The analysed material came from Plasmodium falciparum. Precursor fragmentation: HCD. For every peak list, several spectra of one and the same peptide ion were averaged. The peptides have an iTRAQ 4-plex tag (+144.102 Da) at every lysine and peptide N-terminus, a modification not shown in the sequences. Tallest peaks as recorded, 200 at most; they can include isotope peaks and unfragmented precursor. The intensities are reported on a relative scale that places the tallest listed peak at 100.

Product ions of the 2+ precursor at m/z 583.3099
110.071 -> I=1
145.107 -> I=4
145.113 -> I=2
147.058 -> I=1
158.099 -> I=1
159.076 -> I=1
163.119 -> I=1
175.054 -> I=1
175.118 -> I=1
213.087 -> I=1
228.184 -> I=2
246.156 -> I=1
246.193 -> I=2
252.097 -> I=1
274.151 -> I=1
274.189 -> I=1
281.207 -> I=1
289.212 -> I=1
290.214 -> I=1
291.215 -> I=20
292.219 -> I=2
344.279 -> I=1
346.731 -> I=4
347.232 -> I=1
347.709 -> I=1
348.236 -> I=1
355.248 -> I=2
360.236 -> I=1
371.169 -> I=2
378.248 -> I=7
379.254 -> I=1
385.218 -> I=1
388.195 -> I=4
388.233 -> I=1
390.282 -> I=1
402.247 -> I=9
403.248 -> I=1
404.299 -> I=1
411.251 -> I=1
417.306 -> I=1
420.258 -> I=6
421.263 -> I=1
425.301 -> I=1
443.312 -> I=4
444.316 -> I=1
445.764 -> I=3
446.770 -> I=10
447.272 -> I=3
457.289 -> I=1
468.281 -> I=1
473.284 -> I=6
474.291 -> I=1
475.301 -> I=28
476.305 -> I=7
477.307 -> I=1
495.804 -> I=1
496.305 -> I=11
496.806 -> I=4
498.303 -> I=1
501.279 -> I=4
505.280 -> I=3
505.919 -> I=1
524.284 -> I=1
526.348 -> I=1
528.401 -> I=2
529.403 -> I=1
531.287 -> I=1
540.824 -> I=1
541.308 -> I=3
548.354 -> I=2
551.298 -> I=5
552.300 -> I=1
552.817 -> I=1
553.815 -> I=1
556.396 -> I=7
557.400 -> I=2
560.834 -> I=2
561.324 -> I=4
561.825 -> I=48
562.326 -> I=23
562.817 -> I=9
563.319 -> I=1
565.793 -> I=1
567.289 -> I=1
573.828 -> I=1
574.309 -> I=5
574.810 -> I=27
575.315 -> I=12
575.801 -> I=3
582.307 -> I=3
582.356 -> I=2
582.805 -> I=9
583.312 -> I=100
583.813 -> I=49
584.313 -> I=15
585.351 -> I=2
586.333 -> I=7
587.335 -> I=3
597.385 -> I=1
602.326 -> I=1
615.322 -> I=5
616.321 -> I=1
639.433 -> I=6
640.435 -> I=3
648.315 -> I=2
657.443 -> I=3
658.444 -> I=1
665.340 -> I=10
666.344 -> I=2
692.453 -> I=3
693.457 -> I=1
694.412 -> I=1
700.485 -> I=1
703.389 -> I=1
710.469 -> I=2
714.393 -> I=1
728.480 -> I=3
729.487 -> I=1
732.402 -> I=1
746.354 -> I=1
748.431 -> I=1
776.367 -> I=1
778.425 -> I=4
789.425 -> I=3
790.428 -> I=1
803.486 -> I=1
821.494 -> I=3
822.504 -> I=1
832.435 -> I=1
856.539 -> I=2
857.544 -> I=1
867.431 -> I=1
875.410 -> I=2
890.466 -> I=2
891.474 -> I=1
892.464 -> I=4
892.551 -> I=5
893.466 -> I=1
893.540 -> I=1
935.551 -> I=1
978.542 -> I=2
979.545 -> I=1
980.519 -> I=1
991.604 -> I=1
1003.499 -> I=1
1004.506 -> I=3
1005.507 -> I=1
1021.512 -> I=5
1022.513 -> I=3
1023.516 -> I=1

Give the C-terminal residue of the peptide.
Lysine, i.e. K.

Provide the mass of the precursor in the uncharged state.
The neutral mass is 1164.605 Da, from (m/z − 1.00728) × 2.

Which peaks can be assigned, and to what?
291.215 y1 +K; 420.258 y2 +E; 551.298 y3 +M; 665.340 y4 +N; 778.425 y5 +I; 892.464 y6 +N; 274.151 b1 +E; 388.195 b2 +N; 501.279 b3 +I; 615.322 b4 +N; 875.410 b6 +ME; 274.189 y1-NH3; 402.247 y2-H2O; 648.315 y4-NH3; 371.169 b2-NH3; 246.156 a1; 473.284 a3; 587.335 a4; 574.309 p-H2O^2; 583.312 p^2; 145.107 tag ion; 292.219 y1 iso1; 403.248 y2-H2O iso1; 421.263 y2 iso1; 474.291 a3 iso1; 552.300 y3 iso1; 583.813 p^2 iso1; 584.313 p^2 iso2; 616.321 b4 iso1; 666.344 y4 iso1; 893.466 y6 iso1

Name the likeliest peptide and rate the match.
  ENINMEK | 99%

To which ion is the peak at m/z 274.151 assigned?
The ion b1 accounts for m/z 274.151: the first residue (E), charge 1+.

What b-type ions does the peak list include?
b1, b2, b3, b4 and b6.